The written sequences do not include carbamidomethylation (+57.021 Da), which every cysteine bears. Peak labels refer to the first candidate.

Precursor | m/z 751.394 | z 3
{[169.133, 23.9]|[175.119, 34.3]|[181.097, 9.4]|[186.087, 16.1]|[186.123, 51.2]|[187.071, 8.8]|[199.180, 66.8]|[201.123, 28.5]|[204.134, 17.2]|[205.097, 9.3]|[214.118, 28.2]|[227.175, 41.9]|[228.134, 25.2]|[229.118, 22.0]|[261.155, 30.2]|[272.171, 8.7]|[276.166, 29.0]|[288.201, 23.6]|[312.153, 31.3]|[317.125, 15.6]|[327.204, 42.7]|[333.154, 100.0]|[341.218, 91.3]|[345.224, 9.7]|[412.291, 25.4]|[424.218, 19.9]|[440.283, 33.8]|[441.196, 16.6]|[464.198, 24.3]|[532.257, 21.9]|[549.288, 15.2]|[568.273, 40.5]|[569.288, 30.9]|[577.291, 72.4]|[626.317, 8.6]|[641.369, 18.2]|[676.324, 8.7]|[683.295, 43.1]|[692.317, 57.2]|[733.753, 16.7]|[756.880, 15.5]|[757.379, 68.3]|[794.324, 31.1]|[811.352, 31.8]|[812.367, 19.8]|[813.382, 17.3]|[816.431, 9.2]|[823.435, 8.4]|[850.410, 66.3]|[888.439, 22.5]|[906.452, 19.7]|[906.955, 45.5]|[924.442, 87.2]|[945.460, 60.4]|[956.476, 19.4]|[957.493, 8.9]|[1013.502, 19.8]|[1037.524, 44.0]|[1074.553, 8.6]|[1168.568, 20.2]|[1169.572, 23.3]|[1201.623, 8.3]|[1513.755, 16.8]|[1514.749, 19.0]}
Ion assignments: 175.12 [y1 +R], 276.17 [y2 +T], 577.29 [y5 +ATE], 692.32 [y6 +N[+0.9840]], 888.44 [y8 +PV], 945.46 [y9 +G], 1513.76 [y14], 757.38 [y14^2], 850.41 [y16^2 +GE], 906.96 [y17^2 +I], 956.48 [y18^2 +V], 1013.50 [y19^2 +N], 227.18 [b2 +IL], 341.22 [b3 +N], 440.28 [b4 +V], 813.38 [y15-NH3^2], 199.18 [a2], 412.29 [a4], 312.15 [int. PVD], 327.20 [int. LNV], 441.20 [int. EPVD], 569.29 [int. PVDEK], 1514.75 [y14 iso1]
Ranking:
- ILNVIGEPVDEKGPVN[+0.9840]ATETR (confidence 0.99)
PTMs: deamidation on N16; Elemental formula: C97H162N26O35; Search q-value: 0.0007; Species: Ruegeria pomeroyi; Neutral mass: 2251.160 Da

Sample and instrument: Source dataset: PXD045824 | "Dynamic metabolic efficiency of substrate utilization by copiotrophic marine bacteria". Species listed for the study: Alteromonas macleodii and Ruegeria pomeroyi DSS-3. Experimental condition: strain: DSS-3; material: cells; medium: acetate. enzyme=trypsin. The peptides were measured on Orbitrap Fusion.